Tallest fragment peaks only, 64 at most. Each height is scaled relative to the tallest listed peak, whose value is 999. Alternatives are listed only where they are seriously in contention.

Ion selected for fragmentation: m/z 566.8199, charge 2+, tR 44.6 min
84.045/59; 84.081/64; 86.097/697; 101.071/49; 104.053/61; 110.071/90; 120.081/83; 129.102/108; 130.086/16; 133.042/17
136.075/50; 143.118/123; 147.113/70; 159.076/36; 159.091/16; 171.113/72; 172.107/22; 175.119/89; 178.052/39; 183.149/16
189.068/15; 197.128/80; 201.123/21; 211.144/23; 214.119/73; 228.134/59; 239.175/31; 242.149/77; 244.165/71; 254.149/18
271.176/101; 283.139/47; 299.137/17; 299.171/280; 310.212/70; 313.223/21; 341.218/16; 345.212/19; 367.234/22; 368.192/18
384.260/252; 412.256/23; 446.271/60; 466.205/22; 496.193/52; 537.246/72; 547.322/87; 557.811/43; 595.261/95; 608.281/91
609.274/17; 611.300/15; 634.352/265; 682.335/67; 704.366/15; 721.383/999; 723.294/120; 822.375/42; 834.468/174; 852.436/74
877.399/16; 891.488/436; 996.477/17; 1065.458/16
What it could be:
#1 AGLGISSTASLR (prob. 99%)
Modified residues: none; Intensity explained: 67%; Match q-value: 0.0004; Observed mass: 1131.625 Da; Peptide ends: one end was not made by the enzyme
Identified fragments:
84.045/59 (n/a); 84.081/64 (n/a); 86.097/697 (L/I immonium); 101.071/49 (a2); 104.053/61 (n/a); 110.071/90 (n/a); 120.081/83 (n/a); 129.102/108 (n/a); 130.086/16 (n/a); 133.042/17 (n/a)
136.075/50 (n/a); 143.118/123 (internal GL-CO); 147.113/70 (n/a); 159.076/36 (internal AS); 159.091/16 (n/a); 171.113/72 (internal GL); 172.107/22 (n/a); 175.119/89 (y1); 178.052/39 (n/a); 183.149/16 (n/a)
189.068/15 (n/a); 197.128/80 (n/a); 201.123/21 (internal IS); 211.144/23 (n/a); 214.119/73 (n/a); 228.134/59 (internal GLG); 239.175/31 (n/a); 242.149/77 (b3); 244.165/71 (n/a); 254.149/18 (n/a)
271.176/101 (y2-NH3); 283.139/47 (n/a); 299.137/17 (n/a); 299.171/280 (b4); 310.212/70 (n/a); 313.223/21 (n/a); 341.218/16 (internal GLGI); 345.212/19 (n/a); 367.234/22 (n/a); 368.192/18 (n/a)
384.260/252 (a5); 412.256/23 (b5); 446.271/60 (y4); 466.205/22 (n/a); 496.193/52 (n/a); 537.246/72 (n/a); 547.322/87 (y5); 557.811/43 (parent-H2O^2+); 595.261/95 (n/a); 608.281/91 (n/a)
609.274/17 (n/a); 611.300/15 (n/a); 634.352/265 (y6); 682.335/67 (n/a); 704.366/15 (n/a); 721.383/999 (y7); 723.294/120 (n/a); 822.375/42 (n/a); 834.468/174 (y8); 852.436/74 (n/a)
877.399/16 (n/a); 891.488/436 (y9); 996.477/17 (n/a); 1065.458/16 (n/a)

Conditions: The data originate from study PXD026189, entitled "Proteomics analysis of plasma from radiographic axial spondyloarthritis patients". The sample was taken from Homo sapiens. Sample conditions: material: depleted plasma; time: baseline; treatment: none (pre-treatment); clinical group: axial spondyloarthritis, responder. The digestion used trypsin. Mass spectrometer: Q Exactive HF.